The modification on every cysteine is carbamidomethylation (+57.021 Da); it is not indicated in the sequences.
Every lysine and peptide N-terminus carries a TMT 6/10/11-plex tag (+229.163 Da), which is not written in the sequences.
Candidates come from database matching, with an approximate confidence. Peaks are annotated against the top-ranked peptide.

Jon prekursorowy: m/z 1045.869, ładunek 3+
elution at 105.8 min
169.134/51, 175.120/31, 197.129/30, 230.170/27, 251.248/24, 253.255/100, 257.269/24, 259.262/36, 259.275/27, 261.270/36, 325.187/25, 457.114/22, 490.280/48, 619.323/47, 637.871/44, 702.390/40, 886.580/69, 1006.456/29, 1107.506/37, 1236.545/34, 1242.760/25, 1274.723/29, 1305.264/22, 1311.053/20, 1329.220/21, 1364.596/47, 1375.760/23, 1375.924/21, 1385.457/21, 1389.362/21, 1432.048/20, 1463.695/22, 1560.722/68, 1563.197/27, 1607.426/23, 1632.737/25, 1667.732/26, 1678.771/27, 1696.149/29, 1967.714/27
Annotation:
ion	m/z
y1 +R	175.120
y4 +AML	490.280
y5 +E	619.323
y9	1006.456
y10 +T	1107.506
y11 +E	1236.545
y12 +Q	1364.596
y13 +V	1463.695
y14 +P	1560.722
b4	886.580
b8	1274.723
b8 2+	637.871
b9 2+ +E	702.390
PV-CO internal	169.134
PV internal	197.129
PVQ internal	325.187
cleaved tag	230.170
Proposed sequence: KAIDSTAEETAPVQETGTNDEAMLR
Conf.: 0.99
Alternatives: nothing close
Molecular formula: C125[13C]8H221N33[15N]2O49S; Bond coverage: 12 of 24; Protein match: 26S proteasome non-ATPase regulatory subunit 4 (MGAL_10B053420, A0A8B6FUD2); Protein positions: 236-260; Organism: Mytilus galloprovincialis

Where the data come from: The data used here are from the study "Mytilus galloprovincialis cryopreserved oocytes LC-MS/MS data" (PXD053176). The sample was prepared from Mytilus galloprovincialis. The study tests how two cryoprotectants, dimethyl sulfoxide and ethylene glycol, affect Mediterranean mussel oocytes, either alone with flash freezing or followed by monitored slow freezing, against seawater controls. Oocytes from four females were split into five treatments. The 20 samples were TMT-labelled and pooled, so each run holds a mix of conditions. Sample details: material: oocytes; multiplexed conditions: seawater control, DMSO 1.5 M, ethylene glycol 1.5 M, each cryoprotectant with flash freezing or monitored slow freezing; fraction: 2. The digest was prepared with trypsin. Run on LTQ Orbitrap Elite.